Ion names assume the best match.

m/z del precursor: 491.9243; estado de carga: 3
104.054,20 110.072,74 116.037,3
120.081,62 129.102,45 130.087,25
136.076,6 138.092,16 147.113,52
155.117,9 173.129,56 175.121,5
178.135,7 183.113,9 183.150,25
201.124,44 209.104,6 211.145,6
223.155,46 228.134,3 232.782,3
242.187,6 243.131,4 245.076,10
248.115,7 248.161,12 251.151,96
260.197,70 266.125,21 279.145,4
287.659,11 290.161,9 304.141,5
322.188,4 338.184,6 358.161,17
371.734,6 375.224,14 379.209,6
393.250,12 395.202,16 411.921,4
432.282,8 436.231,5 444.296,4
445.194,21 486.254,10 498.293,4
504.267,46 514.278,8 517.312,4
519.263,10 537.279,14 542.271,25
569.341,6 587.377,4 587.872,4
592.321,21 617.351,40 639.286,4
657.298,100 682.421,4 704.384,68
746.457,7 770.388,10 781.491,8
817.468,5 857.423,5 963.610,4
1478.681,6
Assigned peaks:
mz,ion
147.113,y1 +K
260.197,y2 +L
375.224,y3 +D
504.267,y4 +E
617.351,y5 +I
704.384,y6 +S
817.468,y7 +L
251.151,b2 +HL
338.184,b3 +S
395.202,b4 +G
542.271,b5 +F
657.298,b6 +D
770.388,b7 +L
857.423,b8 +S
129.102,y1-H2O
130.087,y1-NH3
242.187,y2-H2O
639.286,b6-H2O
223.155,a2
514.278,a5
486.254,precursor-NH3³⁺
173.129,internal-LS-CO
183.113,internal-LS-H2O
201.124,internal-LS
245.076,internal-ED
358.161,internal-IED
445.194,internal-SIED
110.072,imm. H
120.081,imm. F
Matches:
- HLSGFDLSIEDLK (firm)
Mods: none
Molecular formula: C66H104N16O22
Error: -0.0 ppm
Bond coverage: 11 of 12
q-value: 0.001
Protein: Transketolase (tkt, P45694)
Organism: Bacillus subtilis
Neutral mass: 1472.751 Da
Cleavage: one end was not made by the enzyme
Order not shown by the fragments: H1-L2

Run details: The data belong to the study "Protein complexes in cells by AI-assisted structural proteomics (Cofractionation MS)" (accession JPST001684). The biological material was derived from Bacillus subtilis subsp. subtilis str. 168. The study maps protein–protein interactions in Bacillus subtilis by combining in-cell crosslinking MS, co-fractionation MS and AlphaFold-Multimer structure prediction. In this co-fractionation dataset, lysates of cells crosslinked in vivo with DSSO and of untreated cells (three replicates each) were separated by size exclusion chromatography and fractions analysed by label-free LC-MS/MS to compare co-elution profiles. Digestion protease: trypsin. Data were collected on Q Exactive.